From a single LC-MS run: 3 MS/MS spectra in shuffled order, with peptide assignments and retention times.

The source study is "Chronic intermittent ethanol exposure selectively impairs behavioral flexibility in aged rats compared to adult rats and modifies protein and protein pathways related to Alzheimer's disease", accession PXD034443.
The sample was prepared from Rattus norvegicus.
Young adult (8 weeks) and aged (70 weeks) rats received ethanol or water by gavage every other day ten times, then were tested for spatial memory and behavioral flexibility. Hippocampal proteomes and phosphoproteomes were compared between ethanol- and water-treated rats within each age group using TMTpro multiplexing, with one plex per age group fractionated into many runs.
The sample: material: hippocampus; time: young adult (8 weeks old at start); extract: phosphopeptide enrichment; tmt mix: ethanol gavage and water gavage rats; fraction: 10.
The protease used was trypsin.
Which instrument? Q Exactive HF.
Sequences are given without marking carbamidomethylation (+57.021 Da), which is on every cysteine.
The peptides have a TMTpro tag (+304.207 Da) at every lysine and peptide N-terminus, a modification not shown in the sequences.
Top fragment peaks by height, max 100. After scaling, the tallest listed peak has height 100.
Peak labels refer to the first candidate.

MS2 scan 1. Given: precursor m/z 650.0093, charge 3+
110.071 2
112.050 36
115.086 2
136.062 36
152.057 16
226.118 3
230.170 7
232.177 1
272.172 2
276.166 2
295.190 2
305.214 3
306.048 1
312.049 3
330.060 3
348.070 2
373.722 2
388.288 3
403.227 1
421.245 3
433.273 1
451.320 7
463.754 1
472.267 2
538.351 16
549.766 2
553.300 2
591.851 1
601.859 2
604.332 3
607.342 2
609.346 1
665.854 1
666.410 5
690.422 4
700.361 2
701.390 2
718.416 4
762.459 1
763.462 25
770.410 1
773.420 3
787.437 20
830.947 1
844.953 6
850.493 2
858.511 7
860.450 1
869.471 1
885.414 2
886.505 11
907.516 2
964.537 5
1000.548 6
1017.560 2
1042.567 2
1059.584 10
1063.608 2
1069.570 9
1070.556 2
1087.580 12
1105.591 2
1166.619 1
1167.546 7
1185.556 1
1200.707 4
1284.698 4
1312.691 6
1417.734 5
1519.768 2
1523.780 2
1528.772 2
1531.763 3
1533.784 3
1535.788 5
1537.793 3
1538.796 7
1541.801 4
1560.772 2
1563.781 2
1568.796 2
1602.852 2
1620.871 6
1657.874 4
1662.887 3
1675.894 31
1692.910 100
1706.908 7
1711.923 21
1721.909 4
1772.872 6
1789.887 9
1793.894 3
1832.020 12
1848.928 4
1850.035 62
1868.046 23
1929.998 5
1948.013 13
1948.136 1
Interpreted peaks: 451.320 [y1], 538.351 [y2], 666.410 [y3], 763.462 [y4], 850.493 [y5], 907.516 [y6], 964.537 [y7], 1063.608 [y8], 433.273 [b1], 295.190 [b2^2], 718.416 [b3], 885.414 [b4], 549.766 [b7^2], 1185.556 [b8], 373.722 [y4-17^2], 701.390 [b3-17], 787.437 [b4-98], 886.505 [b5-98], 472.267 [b6-98^2], 1000.548 [b7-98], 1087.580 [b8-98], 1167.546 [b8-18], 1312.691 [b10-98], 700.361 [b11-98^2], 690.422 [a3], 1948.013 [parent], 305.214 [cleaved tag]
Best match: QRES[+79.9663]VGGSPQSK
How sure: 99%
RT (min): 34.6

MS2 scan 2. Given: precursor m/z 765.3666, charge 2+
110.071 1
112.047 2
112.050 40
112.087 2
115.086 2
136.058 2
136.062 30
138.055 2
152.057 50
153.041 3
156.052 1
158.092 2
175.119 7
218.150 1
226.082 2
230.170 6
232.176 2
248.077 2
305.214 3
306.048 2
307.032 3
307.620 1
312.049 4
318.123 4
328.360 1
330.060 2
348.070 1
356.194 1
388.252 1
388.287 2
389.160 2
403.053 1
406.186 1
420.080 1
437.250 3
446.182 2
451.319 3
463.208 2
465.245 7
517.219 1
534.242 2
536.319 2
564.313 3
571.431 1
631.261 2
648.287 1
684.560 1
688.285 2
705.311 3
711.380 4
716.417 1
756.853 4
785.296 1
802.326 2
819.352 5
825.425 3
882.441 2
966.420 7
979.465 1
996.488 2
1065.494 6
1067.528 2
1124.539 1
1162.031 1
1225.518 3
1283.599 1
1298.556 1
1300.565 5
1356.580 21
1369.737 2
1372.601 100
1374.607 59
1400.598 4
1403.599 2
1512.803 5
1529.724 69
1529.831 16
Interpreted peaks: 175.119 [y1], 406.186 [y3], 463.208 [y4], 534.242 [y5], 648.287 [y6], 705.311 [y7], 819.352 [y8], 966.420 [y9], 1065.494 [y10], 465.245 [b1], 564.313 [b2], 711.380 [b3], 825.425 [b4], 882.441 [b5], 996.488 [b6], 1067.528 [b7], 1124.539 [b8], 158.092 [y1-17], 318.123 [y2-17], 389.160 [y3-17], 446.182 [y4-17], 517.219 [y5-17], 631.261 [y6-17], 688.285 [y7-17], 802.326 [y8-17], 979.465 [b6-17], 437.250 [a1], 536.319 [a2], 756.853 [parent-17^2], 1529.724 [parent], 112.087 [Imm-R-17], 305.214 [cleaved tag]
Best match: CVFNGNAGACR
How sure: 99%
RT (min): 47.3

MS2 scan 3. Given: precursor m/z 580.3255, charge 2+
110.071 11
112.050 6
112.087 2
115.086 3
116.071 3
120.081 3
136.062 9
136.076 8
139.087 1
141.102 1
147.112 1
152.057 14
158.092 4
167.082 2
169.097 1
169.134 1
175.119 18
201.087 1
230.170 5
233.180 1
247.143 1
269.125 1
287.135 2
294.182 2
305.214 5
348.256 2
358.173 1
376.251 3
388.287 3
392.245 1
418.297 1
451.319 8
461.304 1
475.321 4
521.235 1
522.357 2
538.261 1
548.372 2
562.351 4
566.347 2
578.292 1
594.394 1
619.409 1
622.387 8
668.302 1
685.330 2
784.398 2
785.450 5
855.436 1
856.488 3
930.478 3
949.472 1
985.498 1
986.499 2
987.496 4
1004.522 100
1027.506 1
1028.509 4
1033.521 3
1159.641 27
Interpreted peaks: 175.119 [y1], 538.261 [y4], 685.330 [y5], 784.398 [y6], 376.251 [b1], 475.321 [b2], 622.387 [b3], 785.450 [b4], 856.488 [b5], 158.092 [y1-17], 287.135 [y2-17], 358.173 [y3-17], 521.235 [y4-17], 668.302 [y5-17], 348.256 [a1], 594.394 [a3], 1159.641 [parent], 112.087 [Imm-R-17], 120.081 [Imm-F], 136.076 [Imm-Y], 305.214 [cleaved tag]
Best match: AVFYAER
How sure: 99%
RT (min): 61.5